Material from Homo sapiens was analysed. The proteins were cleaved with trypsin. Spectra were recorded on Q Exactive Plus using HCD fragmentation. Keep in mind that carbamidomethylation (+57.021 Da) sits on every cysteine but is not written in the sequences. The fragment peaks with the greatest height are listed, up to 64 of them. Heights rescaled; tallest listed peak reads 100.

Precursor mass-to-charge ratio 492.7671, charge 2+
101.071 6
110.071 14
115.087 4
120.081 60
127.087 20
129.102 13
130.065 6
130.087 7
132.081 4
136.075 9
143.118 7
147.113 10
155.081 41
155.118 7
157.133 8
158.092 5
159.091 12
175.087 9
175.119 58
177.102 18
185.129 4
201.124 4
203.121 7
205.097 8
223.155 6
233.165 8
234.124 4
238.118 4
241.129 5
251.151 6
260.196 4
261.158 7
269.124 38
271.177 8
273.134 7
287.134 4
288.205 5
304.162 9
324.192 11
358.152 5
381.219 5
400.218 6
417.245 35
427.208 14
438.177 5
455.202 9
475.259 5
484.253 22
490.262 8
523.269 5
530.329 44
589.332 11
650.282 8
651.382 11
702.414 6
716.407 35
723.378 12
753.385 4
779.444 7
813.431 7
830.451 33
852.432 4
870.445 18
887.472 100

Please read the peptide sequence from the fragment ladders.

Precursor (2+) at m/z 492.7671: neutral mass 983.520 Da.

y ladder (C-terminus first), start = water + proton (19.018):
y1 175.119: +156.101 = R
y2 304.162: +129.043 = E
y3 417.245: +113.083 = L/I
y4 530.329: +113.084 = L/I
y5 716.407: +186.078 = W
y6 830.451: +114.044 = N
y7 887.472: +57.021 = G
Final y -> MH+: 97.05 = P

In the b series, reading runs from the N-terminus and begins at a proton (1.007):
b2 155.081: +154.074 = a gap (could be G + P, in either order)
b3 269.124: +114.043 = N
b4 455.202: +186.078 = W

Matched to PGNWILER, 983.519 Da calc. The ladders do not distinguish L from I.

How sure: near certain
Peak annotations: 887.472 y7+, 175.119 y1+, 530.329 y4+, 155.081 b2+, 269.124 b3+, 716.407 y5+, 417.245 y3+, 830.451 y6+, 484.253 p-NH3++, 127.087 a2+, 870.445 y7-NH3+, 427.208 a4+, 159.091 imm. W, 304.162 y2+, 455.202 b4+, 813.431 y6-NH3+, 400.218 y3-NH3+, 241.129 a3+, 358.152 int GNW, 438.177 b4-NH3+, 158.092 y1-NH3+, 287.134 y2-NH3+